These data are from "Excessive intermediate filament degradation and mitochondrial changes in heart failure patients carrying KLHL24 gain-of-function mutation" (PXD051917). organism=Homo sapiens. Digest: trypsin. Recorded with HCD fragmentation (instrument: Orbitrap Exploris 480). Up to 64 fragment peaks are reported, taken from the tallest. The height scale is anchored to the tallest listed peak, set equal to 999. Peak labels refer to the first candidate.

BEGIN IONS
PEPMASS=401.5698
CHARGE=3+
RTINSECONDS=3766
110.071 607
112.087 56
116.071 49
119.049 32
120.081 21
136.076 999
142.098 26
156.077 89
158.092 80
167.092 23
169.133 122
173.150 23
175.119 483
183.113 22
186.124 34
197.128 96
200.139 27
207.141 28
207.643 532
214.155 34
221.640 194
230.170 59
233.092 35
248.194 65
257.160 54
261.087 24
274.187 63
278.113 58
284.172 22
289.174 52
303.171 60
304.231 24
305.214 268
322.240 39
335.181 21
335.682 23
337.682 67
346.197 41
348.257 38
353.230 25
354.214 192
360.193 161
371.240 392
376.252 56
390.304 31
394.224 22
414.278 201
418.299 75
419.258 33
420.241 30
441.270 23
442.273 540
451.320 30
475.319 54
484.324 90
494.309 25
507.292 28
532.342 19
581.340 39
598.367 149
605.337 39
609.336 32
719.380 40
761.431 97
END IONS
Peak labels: y1 175.119, y2 274.187, y3 371.240, y3 2+ 186.124, y4 484.324, y5 598.367, y6 761.431, b1 442.273, b1 2+ 221.640, b2 605.337, b2 2+ 303.171, b3 719.380, b3 2+ 360.193, y1-NH3 158.092, y2-NH3 257.160, y3-H2O 353.230, y3-NH3 354.214, y5-NH3 581.340, a1 414.278, int PV-CO 169.133, int PV 197.128, int YN 278.113, imm H 110.071, imm R-NH3 112.087, imm Y 136.076, tag ion 305.214
Call: (+304.21)-HYNIPVR [99%]
Modifications: a TMTpro tag on the N-terminus
Chemical formula: C49[13C]7H88N14[15N]2O13
Calculated monoisotopic mass: 1201.6892 Da
Share of listed intensity explained: 73%
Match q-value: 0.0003
Observed mass: 1201.688 Da
Residues the ladder does not order: none